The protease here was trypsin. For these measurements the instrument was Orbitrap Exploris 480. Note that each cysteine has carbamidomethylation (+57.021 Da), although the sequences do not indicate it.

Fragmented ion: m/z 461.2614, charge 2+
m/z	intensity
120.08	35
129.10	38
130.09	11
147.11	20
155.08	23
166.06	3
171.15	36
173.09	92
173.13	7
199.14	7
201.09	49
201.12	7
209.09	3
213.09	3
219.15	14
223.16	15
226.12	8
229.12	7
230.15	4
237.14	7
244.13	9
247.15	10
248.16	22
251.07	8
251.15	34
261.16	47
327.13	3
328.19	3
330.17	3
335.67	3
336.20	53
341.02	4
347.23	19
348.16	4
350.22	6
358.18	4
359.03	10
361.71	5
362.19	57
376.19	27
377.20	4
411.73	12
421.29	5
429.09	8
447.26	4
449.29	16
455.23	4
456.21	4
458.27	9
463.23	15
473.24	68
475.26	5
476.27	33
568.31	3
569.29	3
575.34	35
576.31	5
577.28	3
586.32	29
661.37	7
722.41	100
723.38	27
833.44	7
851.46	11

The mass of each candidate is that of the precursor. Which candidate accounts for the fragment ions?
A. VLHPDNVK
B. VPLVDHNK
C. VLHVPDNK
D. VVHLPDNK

Choice D, VVHLPDNK. The counts of b and y ions that match are 4 for A, 4 for B, 8 for C and 12 for D.

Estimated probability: 99%
Identified fragments: 129.10 -> y1-H2O | 130.09 -> y1-NH3 | 147.11 -> y1 | 171.15 -> a2 | 199.14 -> b2 | 244.13 -> y2-NH3 | 261.16 -> y2 | 327.13 -> PDN internal | 336.20 -> b3 | 350.22 -> VHL internal | 362.19 -> y6²⁺ | 376.19 -> y3 | 411.73 -> y7²⁺ | 421.29 -> a4 | 449.29 -> b4 | 455.23 -> y4-H2O | 456.21 -> y4-NH3 | 463.23 -> HLPD internal | 473.24 -> y4 | 568.31 -> y5-H2O | 569.29 -> y5-NH3 | 586.32 -> y5 | 661.37 -> b6 | 723.38 -> y6